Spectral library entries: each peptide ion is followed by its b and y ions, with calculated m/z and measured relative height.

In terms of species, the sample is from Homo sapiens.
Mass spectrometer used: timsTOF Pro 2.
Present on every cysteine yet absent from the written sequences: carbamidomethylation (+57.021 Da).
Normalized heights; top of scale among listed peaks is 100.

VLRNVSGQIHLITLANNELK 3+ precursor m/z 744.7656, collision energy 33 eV
389.239 (36) y3
552.817 (53) b10²⁺
609.359 (100) b11²⁺
617.325 (38) y5
633.364 (55) y11²⁺
665.901 (32) b12²⁺
669.404 (43) b6
688.362 (26) y6
689.906 (38) y12²⁺
716.425 (19) b13²⁺
726.426 (23) b7
772.967 (52) b14²⁺
801.446 (30) y7
808.486 (68) b15²⁺
854.484 (63) b8
865.507 (40) b16²⁺
875.497 (35) y16²⁺
902.494 (51) y8
967.568 (28) b9
987.050 (28) b18²⁺
1010.569 (35) y18²⁺
1015.578 (46) y9
1128.662 (22) y10

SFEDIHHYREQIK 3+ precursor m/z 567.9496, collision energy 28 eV
235.108 (26) b2
260.197 (7) y2
364.150 (14) b3
388.255 (19) y3
479.177 (37) b4
487.264 (22) y7²⁺
517.298 (13) y4
555.794 (14) y8²⁺
592.261 (2) b5
612.336 (19) y9²⁺
657.797 (30) b10²⁺
669.849 (56) y10²⁺
673.399 (19) y5
721.826 (17) b11²⁺
729.320 (18) b6
734.371 (100) y11²⁺
778.368 (21) b12²⁺
807.905 (48) y12²⁺
836.462 (14) y6
866.379 (14) b7
973.521 (37) y7
1110.580 (11) y8
1442.645 (2) b11

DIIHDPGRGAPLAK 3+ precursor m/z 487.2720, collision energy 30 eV
229.118 (31) b2
278.676 (3) y6²⁺
346.174 (40) b6²⁺
428.287 (24) y4
433.764 (34) y9²⁺
452.735 (45) b8²⁺
479.261 (24) b4
481.246 (40) b9²⁺
491.277 (31) y10²⁺
499.324 (34) y5
516.765 (92) b10²⁺
556.345 (39) y6
559.807 (100) y11²⁺
565.291 (40) b11²⁺
594.288 (54) b5
616.349 (62) y12²⁺
621.833 (37) b12²⁺
657.352 (24) b13²⁺
672.891 (48) y13²⁺
691.341 (24) b6
769.468 (19) y8
866.521 (87) y9
904.464 (6) b8
961.485 (14) b9
981.548 (8) y10
1032.522 (30) b10
1118.607 (3) y11
1242.659 (18) b12

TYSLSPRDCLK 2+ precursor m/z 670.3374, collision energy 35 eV
260.197 (87) y2
265.118 (77) b2
352.150 (37) b3
420.228 (59) y3
535.254 (30) y4
552.266 (40) b5
649.319 (62) b6
788.408 (100) y6
805.420 (44) b7
875.440 (77) y7
920.447 (52) b8
988.524 (39) y8
1075.556 (52) y9
1080.478 (34) b9
1193.562 (30) b10

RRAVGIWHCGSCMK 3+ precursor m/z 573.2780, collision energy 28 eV
242.161 (89) b4²⁺
278.153 (52) y2
291.622 (24) y5²⁺
327.214 (87) b6²⁺
420.254 (100) b7²⁺
438.184 (34) y3
440.167 (66) y7²⁺
488.783 (72) b8²⁺
525.216 (39) y4
533.207 (68) y8²⁺
540.336 (48) b5
568.798 (60) b9²⁺
582.237 (62) y5
597.309 (67) b10²⁺
640.825 (66) b11²⁺
653.421 (38) b6
720.840 (67) b12²⁺
742.268 (63) y6
786.361 (52) b13²⁺
839.500 (28) b7
879.327 (88) y7
1065.406 (54) y8
1178.490 (44) y9

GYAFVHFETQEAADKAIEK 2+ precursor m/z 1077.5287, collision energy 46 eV
292.129 (100) b3
389.239 (67) y3
460.277 (47) y4
588.372 (34) y5
675.325 (51) b6
703.398 (57) y6
845.473 (48) y8
951.436 (20) b8
1309.585 (39) b11
1332.664 (58) y12

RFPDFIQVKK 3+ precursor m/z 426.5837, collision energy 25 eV
275.208 (53) y2
304.177 (53) b2
374.276 (43) y3
381.747 (54) y6²⁺
388.708 (49) b6²⁺
502.335 (51) y4
516.257 (100) b4
566.319 (82) b9²⁺
615.419 (22) y5
663.325 (78) b5
776.409 (37) b6

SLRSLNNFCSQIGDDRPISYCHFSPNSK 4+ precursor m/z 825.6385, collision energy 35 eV
466.751 (61) b8²⁺
532.273 (67) y5
557.341 (54) b5
590.282 (56) b10²⁺
654.312 (55) b11²⁺
671.383 (71) b6
679.341 (64) y6
710.854 (81) b12²⁺
785.426 (95) b7
854.399 (100) y14²⁺
932.495 (52) b8
940.423 (75) y16²⁺
996.965 (61) y17²⁺
1060.995 (88) y18²⁺
1081.026 (38) b19²⁺
1104.511 (59) y19²⁺
1162.558 (53) b20²⁺
1242.573 (77) b21²⁺
1258.060 (66) y21²⁺
1307.616 (34) b11
1436.663 (64) y12

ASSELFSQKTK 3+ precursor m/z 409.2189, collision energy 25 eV
376.255 (56) y3
426.253 (52) y7²⁺
504.314 (28) y4
591.346 (100) y5
738.414 (61) y6
851.499 (27) y7
980.541 (47) y8

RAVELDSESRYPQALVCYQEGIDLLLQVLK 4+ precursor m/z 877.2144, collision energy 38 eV
359.265 (86) y3
471.305 (64) y8²⁺
487.324 (49) y4
527.847 (72) y9²⁺
572.291 (61) b10²⁺
600.408 (53) y5
653.823 (79) b11²⁺
684.367 (22) b6
684.909 (82) y12²⁺
713.492 (52) y6
766.379 (85) b13²⁺
771.400 (33) b7
801.897 (56) b14²⁺
826.576 (47) y7
858.439 (100) b15²⁺
895.990 (53) y15²⁺
907.973 (85) b16²⁺
941.603 (48) y8
987.474 (58) b9
987.989 (62) b17²⁺
1054.687 (39) y9
1069.520 (81) b18²⁺
1111.708 (33) y10
1133.550 (52) b19²⁺
1226.582 (59) b21²⁺
1240.751 (16) y11
1340.637 (59) b23²⁺
1368.810 (36) y12
1397.179 (60) b24²⁺
1403.691 (30) b12
1531.873 (38) y13

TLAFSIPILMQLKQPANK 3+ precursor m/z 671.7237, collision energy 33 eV
215.139 (39) b2
286.176 (71) b3
429.246 (54) y4
433.245 (30) b4
557.304 (74) y5
585.837 (100) y10²⁺
685.399 (27) y6
690.905 (77) y12²⁺
747.447 (46) y13²⁺
790.963 (62) y14²⁺
798.483 (56) y7
843.497 (39) b8
864.497 (59) y15²⁺
900.016 (66) y16²⁺
926.542 (15) y8
956.582 (78) b9
1057.582 (33) y9
1380.803 (39) y12
1580.919 (53) y14

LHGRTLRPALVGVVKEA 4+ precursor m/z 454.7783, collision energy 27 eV
251.150 (10) b2
347.193 (28) y3
351.213 (25) y7²⁺
417.756 (17) b7²⁺
446.261 (22) y4
466.283 (35) b8²⁺
501.801 (44) b9²⁺
545.329 (14) y5
558.343 (37) b10²⁺
602.351 (29) y6
607.878 (15) b11²⁺
636.388 (100) b12²⁺
678.405 (12) b6
685.923 (52) b13²⁺
701.419 (22) y7
735.457 (21) b14²⁺
834.506 (9) b7
931.558 (12) b8
1002.596 (8) b9
1115.680 (2) b10
1271.770 (11) b12
1370.838 (9) b13